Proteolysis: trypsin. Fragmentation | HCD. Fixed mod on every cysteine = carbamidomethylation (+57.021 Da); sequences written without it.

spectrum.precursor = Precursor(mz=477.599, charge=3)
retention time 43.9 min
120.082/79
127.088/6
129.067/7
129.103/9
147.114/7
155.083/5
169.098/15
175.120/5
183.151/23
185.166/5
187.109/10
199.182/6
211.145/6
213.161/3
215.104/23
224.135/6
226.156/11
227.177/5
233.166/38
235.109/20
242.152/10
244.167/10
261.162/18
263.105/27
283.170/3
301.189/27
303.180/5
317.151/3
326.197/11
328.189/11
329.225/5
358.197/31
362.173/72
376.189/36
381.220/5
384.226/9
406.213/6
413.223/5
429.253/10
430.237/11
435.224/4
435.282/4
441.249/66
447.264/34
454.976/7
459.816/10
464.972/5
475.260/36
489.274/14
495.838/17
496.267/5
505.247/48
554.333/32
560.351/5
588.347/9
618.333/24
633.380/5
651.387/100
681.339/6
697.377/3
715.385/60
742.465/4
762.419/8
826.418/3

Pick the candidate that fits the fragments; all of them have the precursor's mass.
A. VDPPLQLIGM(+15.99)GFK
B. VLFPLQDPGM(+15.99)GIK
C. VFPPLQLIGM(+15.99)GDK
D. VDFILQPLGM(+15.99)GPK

Option D, VDFILQPLGM(+15.99)GPK. b and y ion matches: 2 for A, 3 for B, 3 for C and 11 for D.

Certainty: firm
Explained peaks: 147.114 is y1, 244.167 is y2, 301.189 is y3, 505.247 is y5, 618.333 is y6, 715.385 is y7, 358.197 is y7++, 215.104 is b2, 362.173 is b3, 475.260 is b4, 588.347 is b5, 129.103 is y1-H2O, 226.156 is y2-H2O, 384.226 is y4-CH4SO, 441.249 is y5-CH4SO, 554.333 is y6-CH4SO, 651.387 is y7-CH4SO, 326.197 is y7-CH4SO++, 826.418 is y8-NH3, 187.109 is a2, 447.264 is a4, 560.351 is a5, 376.189 is int DFI, 489.274 is int DFIL, 120.082 is F immonium